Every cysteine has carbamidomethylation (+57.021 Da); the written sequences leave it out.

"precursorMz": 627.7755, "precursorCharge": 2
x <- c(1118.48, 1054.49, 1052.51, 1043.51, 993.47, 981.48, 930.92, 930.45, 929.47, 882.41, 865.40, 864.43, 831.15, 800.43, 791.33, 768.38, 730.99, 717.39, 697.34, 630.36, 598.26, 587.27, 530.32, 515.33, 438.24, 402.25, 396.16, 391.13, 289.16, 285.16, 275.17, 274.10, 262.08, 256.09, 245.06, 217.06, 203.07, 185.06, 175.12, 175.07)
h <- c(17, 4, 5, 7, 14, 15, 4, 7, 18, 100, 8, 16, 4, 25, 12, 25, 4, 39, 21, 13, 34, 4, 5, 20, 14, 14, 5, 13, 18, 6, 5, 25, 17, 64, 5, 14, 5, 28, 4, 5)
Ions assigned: 175.12: y(1)+ +R, 289.16: y(2)+ +N, 402.25: y(3)+ +L, 515.33: y(4)+ +L, 630.36: y(5)+ +D, 717.39: y(6)+ +S, 864.43: y(7)+ +M(+15.99), 993.47: y(8)+ +E, 262.08: b(2)+ +M(+15.99)N, 391.13: b(3)+ +E, 800.43: y(7)-CH4SO+, 929.47: y(8)-CH4SO+, 245.06: b(2)-NH3+
Assignment: M(+15.99)NEM(+15.99)SDLLNR
Assignment confidence: confident
Runners-up: none close
Modifications: oxidation on M1 and oxidation on M4
Formula: C48H83N15O20S2
Calculated mass: 1253.5380 Da
Precursor mass error: -1.3 ppm
Matched intensity: 33%
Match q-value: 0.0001
Protein match: Uncharacterized protein LOC113498483 isoform X1 (LOC113498483, A0A7E5W108)
Taxon: Trichoplusia ni
Neutral mass: 1253.536 Da
Order not shown by the fragments: M1-N2

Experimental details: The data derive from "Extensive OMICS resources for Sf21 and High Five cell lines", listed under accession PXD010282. Species listed for the study: Spodoptera frugiperda and Trichoplusia ni. Conditions of this sample: strain: High Five; material: cells; extract: tryptic peptides, high pH reversed-phase prefractionated; method: MaxQuant Andromeda peak list, HCD FTMS. Enzyme used for proteolysis: trypsin. Fragment peaks have been charge-reduced to 1+ wherever their charge could be determined.